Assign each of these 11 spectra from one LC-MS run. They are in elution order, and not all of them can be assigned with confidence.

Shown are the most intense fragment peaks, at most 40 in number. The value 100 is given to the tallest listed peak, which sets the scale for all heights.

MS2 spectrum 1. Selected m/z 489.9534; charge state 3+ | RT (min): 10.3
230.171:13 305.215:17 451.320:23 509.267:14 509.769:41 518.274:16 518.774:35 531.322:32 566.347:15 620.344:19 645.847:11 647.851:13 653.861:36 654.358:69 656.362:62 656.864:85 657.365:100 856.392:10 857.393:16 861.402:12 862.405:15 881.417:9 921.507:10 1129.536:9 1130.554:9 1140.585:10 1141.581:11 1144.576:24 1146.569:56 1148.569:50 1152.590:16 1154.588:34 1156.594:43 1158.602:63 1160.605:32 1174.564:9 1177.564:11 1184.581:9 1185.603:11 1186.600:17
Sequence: (tmtpro)-SRPEQDK(tmtpro)
Est. probability: 0.30
Peak assignments:
mz,ion
451.320,y1
566.347,y2
509.267,b6²⁺
531.322,b2-NH3
305.215,intact tag

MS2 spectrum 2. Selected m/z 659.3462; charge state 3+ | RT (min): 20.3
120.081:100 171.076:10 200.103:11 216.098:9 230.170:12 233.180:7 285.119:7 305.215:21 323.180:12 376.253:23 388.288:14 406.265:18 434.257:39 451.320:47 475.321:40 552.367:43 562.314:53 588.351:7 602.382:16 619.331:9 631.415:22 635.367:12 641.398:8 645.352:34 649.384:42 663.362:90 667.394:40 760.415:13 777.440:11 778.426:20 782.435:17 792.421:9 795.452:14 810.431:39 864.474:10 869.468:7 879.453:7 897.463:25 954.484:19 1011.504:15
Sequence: (tmtpro)-EQTFSGGTS(-h2o)QDTK(tmtpro)
Est. probability: 0.65
Runners-up: (tmtpro)-EQTFSGGT(-h2o)SQDTK(tmtpro) [0.25]
The doubt is over which residue is modified.
Peak assignments for the leading candidate:
mz,ion
451.320,y1
552.367,y2
667.394,y3
795.452,y4
864.474,y5
434.257,b1
562.314,b2
663.362,b3
810.431,b4
897.463,b5
954.484,b6
1011.504,b7
649.384,y3-H2O
777.440,y4-H2O
778.426,y4-NH3
645.352,b3-H2O
792.421,b4-H2O
879.453,b5-H2O
406.265,a1
635.367,a3
782.435,a4
869.468,a5
171.076,int TS(-h2o)
216.098,int GGT
285.119,int GGTS(-h2o)
120.081,Imm-F
305.215,intact tag

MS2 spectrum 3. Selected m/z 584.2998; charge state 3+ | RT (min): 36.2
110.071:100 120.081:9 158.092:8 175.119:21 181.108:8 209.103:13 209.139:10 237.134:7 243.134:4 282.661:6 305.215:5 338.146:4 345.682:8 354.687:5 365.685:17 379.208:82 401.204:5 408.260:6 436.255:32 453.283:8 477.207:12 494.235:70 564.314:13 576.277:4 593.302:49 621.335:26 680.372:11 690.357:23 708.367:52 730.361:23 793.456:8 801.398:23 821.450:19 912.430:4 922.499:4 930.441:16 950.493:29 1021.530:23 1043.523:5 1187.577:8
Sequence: (tmtpro)-MQGSLEAHVN(deam)GFR
Est. probability: 0.99
Intensity explained: 96%
Order not fixed by the main ion series: G11-F12
Peak assignments:
mz,ion
175.119,y1
379.208,y3
494.235,y4
593.302,y5
730.361,y6
365.685,y6²⁺
801.398,y7
401.204,y7²⁺
930.441,y8
1043.523,y9
1187.577,y11
436.255,b1
564.314,b2
621.335,b3
708.367,b4
821.450,b5
950.493,b6
1021.530,b7
158.092,y1-NH3
477.207,y4-NH3
576.277,y5-NH3
912.430,y8-H2O
690.357,b4-H2O
408.260,a1
680.372,a4
793.456,a5
922.499,a6
181.108,int AH-CO
209.103,int AH
209.139,int HV-CO
237.134,int HV
243.134,int LE
338.146,int EAH
110.071,Imm-H
120.081,Imm-F
305.215,intact tag

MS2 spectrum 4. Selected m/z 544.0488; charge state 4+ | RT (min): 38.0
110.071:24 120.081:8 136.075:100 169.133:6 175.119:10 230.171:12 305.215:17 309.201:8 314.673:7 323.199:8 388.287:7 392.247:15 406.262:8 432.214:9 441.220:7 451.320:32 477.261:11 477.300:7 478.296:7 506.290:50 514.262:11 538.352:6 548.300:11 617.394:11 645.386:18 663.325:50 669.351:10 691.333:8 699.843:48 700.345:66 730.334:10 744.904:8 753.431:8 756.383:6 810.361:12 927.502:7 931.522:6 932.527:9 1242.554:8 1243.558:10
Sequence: (tmtpro)-SNYSELREDIQT(-h2o)K(tmtpro)
Est. probability: 0.90
Intensity explained: 59%
Order not fixed by the main ion series: E5-D9, I10-T12
Peak assignments:
mz,ion
451.320,y1
392.247,b1
506.290,b2
669.351,b3
756.383,b4
699.843,b9²⁺
645.386,y3-NH3
323.199,y3-NH3²⁺
691.333,b9-NH3²⁺
478.296,a2
514.262,int LRED
136.075,Imm-Y
305.215,intact tag
700.345,b9²⁺ 13C

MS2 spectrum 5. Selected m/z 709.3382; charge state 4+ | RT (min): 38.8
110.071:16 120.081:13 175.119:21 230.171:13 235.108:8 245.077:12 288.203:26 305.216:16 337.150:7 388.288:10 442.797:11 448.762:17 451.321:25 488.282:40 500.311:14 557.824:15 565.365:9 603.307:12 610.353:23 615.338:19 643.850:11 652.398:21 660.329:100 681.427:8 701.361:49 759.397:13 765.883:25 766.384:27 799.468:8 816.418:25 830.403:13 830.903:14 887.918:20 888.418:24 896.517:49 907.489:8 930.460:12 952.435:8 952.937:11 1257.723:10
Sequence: (tmtpro)-FK(tmtpro)DDDGDEEDENGVGDAELR at M+1
Est. probability: 0.99
Intensity explained: 70%
Order not fixed by the main ion series: F1-K2, A17-E18
Peak assignments:
mz,ion
175.119,y1
288.203,y2
488.282,y4
603.307,y5
660.329,y6
759.397,y7
816.418,y8
930.460,y9
442.797,b2²⁺
500.311,b3²⁺
557.824,b4²⁺
615.338,b5²⁺
643.850,b6²⁺
701.361,b7²⁺
765.883,b8²⁺
830.403,b9²⁺
887.918,b10²⁺
952.435,b11²⁺
245.077,int DE
120.081,Imm-F
305.216,intact tag
766.384,b8²⁺ 13C
830.903,b9²⁺ 13C
888.418,b10²⁺ 13C
952.937,b11²⁺ 13C

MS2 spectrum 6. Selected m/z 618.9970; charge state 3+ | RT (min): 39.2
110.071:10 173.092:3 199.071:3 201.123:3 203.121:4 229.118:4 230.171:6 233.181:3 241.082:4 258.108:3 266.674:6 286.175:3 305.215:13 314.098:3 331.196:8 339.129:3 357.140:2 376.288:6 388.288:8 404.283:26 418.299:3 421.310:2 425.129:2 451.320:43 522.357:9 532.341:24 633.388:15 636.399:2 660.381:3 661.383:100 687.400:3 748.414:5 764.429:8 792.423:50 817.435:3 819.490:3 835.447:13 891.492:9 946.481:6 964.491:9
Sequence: (tmtpro)-VQEMVESN(-nh3)EAK(tmtpro)
Est. probability: 0.75
Peak assignments:
mz,ion
451.320,y1
522.357,y2
748.414,y4
835.447,y5
964.491,y6
404.283,b1
532.341,b2
661.383,b3
792.423,b4
891.492,b5
817.435,y5-H2O
946.481,y6-H2O
376.288,a1
633.388,a3
764.429,a4
201.123,int VE-CO
229.118,int VE
258.108,int QE
314.098,int ESN(-nh3)
305.215,intact tag

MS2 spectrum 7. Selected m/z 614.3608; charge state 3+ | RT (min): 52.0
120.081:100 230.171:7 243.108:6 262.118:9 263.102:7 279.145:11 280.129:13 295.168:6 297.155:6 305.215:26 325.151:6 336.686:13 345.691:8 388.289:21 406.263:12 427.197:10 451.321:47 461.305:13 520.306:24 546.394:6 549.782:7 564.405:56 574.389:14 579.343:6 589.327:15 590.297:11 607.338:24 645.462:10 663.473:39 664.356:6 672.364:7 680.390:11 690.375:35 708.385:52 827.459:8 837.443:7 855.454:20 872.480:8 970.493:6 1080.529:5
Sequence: unidentified

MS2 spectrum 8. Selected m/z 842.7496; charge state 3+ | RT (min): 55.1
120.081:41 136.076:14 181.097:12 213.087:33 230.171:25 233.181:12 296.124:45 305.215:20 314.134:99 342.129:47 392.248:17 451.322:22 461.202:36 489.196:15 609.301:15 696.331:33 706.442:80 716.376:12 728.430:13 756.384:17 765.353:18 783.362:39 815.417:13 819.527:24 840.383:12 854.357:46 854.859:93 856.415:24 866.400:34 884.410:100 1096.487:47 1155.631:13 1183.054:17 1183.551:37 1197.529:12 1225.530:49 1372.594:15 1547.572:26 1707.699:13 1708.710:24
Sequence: (tmtpro)-SC(cam)GSSTPDEFPTDIPGTK(tmtpro), carrying a sodium ion in place of a proton (+21.982 Da) at an undetermined site
Est. probability: 0.90
Peak assignments:
mz,ion
451.322,y1
706.442,y4
819.527,y5
392.248,b1
609.301,b3
696.331,b4
783.362,b5
884.410,b6
1096.487,b8
1225.530,b9
1372.594,b10
1707.699,b13
765.353,b5-H2O
866.400,b6-H2O
856.415,a6
213.087,int PD
296.124,int TPD-H2O
314.134,int TPD
342.129,int PDE
489.196,int PDEF
120.081,Imm-F
305.215,intact tag
1708.710,b13 13C

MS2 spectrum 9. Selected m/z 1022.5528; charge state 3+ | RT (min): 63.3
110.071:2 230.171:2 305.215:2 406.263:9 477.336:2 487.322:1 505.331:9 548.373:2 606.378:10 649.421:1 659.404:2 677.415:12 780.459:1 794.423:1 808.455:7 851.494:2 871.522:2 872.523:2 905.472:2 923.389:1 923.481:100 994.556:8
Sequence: (tmtpro)-ADTTTPTTIDPIHEPPSLPPEPK(tmtpro) at M+3
Est. probability: 0.60
Peak assignments:
mz,ion
548.373,y2
677.415,y3
871.522,y5
794.423,b5
659.404,y3-H2O
110.071,Imm-H
305.215,intact tag
872.523,y5 13C

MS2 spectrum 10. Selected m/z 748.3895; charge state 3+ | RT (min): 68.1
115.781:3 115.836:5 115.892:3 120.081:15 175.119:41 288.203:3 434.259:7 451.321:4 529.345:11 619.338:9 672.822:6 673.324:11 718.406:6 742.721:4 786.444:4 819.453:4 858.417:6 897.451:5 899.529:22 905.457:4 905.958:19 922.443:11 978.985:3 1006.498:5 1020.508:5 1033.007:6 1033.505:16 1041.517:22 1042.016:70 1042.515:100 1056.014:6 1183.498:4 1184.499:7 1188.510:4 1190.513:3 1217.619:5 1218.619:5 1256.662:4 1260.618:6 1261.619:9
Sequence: (tmtpro)-EQGVTFPSGDIQEQLIR with a sodium ion in place of a proton (+21.982 Da); the site is not settled
Est. probability: 0.90
Peak assignments:
mz,ion
175.119,y1
288.203,y2
529.345,y4
786.444,y6
899.529,y7
905.457,y16²⁺
434.259,b1
619.338,b3
718.406,b4
819.453,b5
1260.618,y11-NH3
742.721,p-NH3³⁺
120.081,Imm-F
1261.619,y11-NH3 13C

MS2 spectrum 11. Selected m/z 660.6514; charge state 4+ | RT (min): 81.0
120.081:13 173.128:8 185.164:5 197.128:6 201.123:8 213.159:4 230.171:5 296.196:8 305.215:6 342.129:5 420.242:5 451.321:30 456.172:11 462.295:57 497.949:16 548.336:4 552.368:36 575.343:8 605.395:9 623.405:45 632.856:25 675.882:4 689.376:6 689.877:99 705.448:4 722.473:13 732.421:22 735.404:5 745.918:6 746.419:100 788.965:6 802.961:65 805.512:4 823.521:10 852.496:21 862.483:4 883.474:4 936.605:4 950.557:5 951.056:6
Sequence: (tmtpro)-DAK(tmtpro)PEDNLLVLTVATK(tmtpro)
Est. probability: 0.99
Intensity explained: 84%
Cleavage: one end was not made by the enzyme
Order not fixed by the main ion series: A2-K3, P4-E5
Peak assignments:
mz,ion
451.321,y1
552.368,y2
623.405,y3
722.473,y4
823.521,y5
936.605,y6
420.242,b1
462.295,b3²⁺
575.343,b5²⁺
632.856,b6²⁺
689.877,b7²⁺
746.419,b8²⁺
802.961,b9²⁺
852.496,b10²⁺
605.395,y3-H2O
705.448,y4-NH3
805.512,y5-H2O
950.557,b12-H2O²⁺
951.056,b12-NH3²⁺
173.128,int TV-CO
185.164,int LV-CO
201.123,int TV
213.159,int LV
342.129,int PED
456.172,int PEDN
305.215,intact tag

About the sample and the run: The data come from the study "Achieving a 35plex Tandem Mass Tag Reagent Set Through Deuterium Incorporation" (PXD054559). Material from Homo sapiens was analysed. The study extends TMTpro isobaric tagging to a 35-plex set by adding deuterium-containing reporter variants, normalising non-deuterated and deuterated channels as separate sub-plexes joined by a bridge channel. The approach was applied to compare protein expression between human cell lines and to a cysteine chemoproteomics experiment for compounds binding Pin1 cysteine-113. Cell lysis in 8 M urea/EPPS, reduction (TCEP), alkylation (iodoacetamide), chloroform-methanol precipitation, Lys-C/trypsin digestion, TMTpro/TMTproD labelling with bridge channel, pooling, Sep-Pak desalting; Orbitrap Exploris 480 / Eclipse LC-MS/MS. Sample conditions: material: cells. The protease here was trypsin. The experiment used HCD for fragmentation.